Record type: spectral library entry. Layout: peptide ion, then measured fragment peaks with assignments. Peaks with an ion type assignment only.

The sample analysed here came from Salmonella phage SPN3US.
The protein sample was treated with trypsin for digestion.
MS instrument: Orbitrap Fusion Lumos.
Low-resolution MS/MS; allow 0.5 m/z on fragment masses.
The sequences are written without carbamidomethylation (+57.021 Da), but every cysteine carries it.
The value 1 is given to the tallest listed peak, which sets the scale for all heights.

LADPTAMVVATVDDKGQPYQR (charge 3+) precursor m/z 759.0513
136.12;0.198 <imm. Y>
157.14;0.912 <a2 or y1-H2O>
175.15;0.370 <y1>
185.06;1.000 <b2>
300.15;0.653 <b3>
303.15;0.203 <y2>
496.20;0.177 <y8++>
563.29;0.740 <y4>
653.83;0.223 <y11++>
659.31;0.325 <y18+++>
689.31;0.481 <y12++>
738.84;0.585 <y13++>
748.31;0.519 <y6>
788.48;0.620 <y14++>
854.03;0.779 <y15++>
876.38;0.343 <y7>
889.45;0.755 <y16++>
939.74;0.364 <y17++>
988.55;0.855 <y18++>
991.42;0.292 <y8>
1046.13;0.417 <y19++>
1106.38;0.363 <y9>
1205.48;0.162 <y10>
1306.52;0.207 <y11>
Posterior probability: 99%

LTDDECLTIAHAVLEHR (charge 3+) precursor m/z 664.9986
110.16;0.099 <imm. H>
175.13;0.238 <y1>
187.12;0.739 <a2>
197.17;0.113 <b2-H2O>
215.11;0.653 <b2>
312.21;0.530 <y2>
431.25;0.144 <y7++>
441.15;0.141 <y3>
445.18;0.070 <b4>
466.78;0.139 <y8++>
523.33;0.106 <y9++>
554.26;0.230 <y4>
573.97;0.338 <y10++>
621.34;0.118 <y11-H2O++ or y16-H2O+++>
630.33;0.191 <y11++>
653.33;0.263 <y5>
710.46;0.440 <y12++>
716.22;0.101 <b6-H2O>
724.36;0.388 <y6>
725.44;0.070 <y6 13C>
734.21;0.073 <b6>
765.96;0.160 <y13-H2O++>
774.91;0.268 <y13++>
832.55;0.417 <y14++>
861.42;0.539 <y7>
862.53;0.078 <y7 13C>
880.98;0.099 <y15-H2O++>
889.99;1.000 <y15++>
932.42;0.648 <y8>
933.50;0.115 <y8 13C>
940.46;0.678 <y16++>
1045.50;0.198 <y9>
1146.56;0.260 <y10>
Posterior probability: 99%